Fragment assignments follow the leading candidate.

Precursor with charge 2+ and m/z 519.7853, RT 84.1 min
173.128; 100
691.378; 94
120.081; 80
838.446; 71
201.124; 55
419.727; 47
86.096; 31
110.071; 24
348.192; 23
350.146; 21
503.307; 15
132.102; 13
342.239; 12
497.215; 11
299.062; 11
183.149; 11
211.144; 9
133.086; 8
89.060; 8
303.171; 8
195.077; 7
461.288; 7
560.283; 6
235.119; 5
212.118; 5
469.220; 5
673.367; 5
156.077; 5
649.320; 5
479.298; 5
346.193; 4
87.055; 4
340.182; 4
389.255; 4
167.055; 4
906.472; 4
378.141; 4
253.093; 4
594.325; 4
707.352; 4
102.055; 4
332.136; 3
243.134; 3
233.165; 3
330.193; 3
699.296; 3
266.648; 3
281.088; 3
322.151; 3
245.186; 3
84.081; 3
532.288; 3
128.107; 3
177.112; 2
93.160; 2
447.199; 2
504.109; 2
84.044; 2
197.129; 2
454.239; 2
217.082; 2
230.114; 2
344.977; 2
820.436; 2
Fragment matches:
m/z 132.10: y(1)
m/z 245.19: y(2)
m/z 342.24: y(3)
m/z 479.30: y(4)
m/z 594.33: y(5)
m/z 691.38: y(6)
m/z 346.19: y(6)(2+)
m/z 838.45: y(7)
m/z 419.73: y(7)(2+)
m/z 201.12: b(2)
m/z 348.19: b(3)
m/z 454.24: b(8)(2+)
m/z 461.29: y(4)-18
m/z 673.37: y(6)-18
m/z 820.44: y(7)-18
m/z 173.13: a(2)
m/z 183.15: PL-28 internal
m/z 211.14: PL internal
m/z 235.12: HP internal
m/z 253.09: DH internal
m/z 350.15: PDH internal
m/z 447.20: PDHP internal
m/z 497.22: FPDH internal
m/z 560.28: PDHPL internal
m/z 86.10: immonium L/I
m/z 110.07: immonium H
m/z 120.08: immonium F
Proposed sequence: SLFPDHPLL
Confidence: 99%
Not ruled out: none
Mods: none
Monoisotopic mass: 1037.5546 Da
Intensity explained: 80%
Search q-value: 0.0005
Protein match: 6-phosphogluconolactonase (PGLS, O95336)
Residues: 157-165
Order taken from the database: S1-L2

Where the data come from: The sample was prepared from Homo sapiens. These are peptides measured without any protease digest. Mass spectrometer: Orbitrap Fusion. Fragmentation method: HCD.